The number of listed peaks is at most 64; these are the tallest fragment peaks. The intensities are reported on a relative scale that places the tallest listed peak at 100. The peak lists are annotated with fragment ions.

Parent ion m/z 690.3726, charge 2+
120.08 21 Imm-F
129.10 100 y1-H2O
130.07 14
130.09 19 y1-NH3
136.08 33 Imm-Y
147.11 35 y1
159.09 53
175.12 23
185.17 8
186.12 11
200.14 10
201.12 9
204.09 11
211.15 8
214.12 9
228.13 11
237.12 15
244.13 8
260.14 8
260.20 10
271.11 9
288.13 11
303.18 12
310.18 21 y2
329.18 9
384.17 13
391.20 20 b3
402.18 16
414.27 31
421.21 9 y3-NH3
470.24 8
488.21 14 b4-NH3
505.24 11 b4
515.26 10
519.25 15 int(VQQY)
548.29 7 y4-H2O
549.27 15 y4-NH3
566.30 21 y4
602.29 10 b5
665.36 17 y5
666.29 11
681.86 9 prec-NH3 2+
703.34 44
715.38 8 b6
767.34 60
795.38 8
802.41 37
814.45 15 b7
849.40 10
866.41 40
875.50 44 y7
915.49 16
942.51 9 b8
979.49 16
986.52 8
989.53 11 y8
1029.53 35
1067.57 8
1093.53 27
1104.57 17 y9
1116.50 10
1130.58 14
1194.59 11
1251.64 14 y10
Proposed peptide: KFN[Deamidated]NPLVQQYK
Assignment confidence: 0.98
Formula: C64H98N16O18
Calculated mass: 1378.7245 Da
Precursor error: +4.5 ppm
Explained intensity: 42%
Cleavages seen: 10 of 10
Neutral mass: 1378.731 Da
Residues the ladder does not order: none

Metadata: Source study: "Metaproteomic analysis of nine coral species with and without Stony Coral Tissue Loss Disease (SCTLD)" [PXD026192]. Sample details: organism: Pseudodiploria clivosa; material: coral nubbin (tissue with skeleton). Proteins were subjected to digestion with trypsin. Acquisition was done on Orbitrap Fusion Lumos.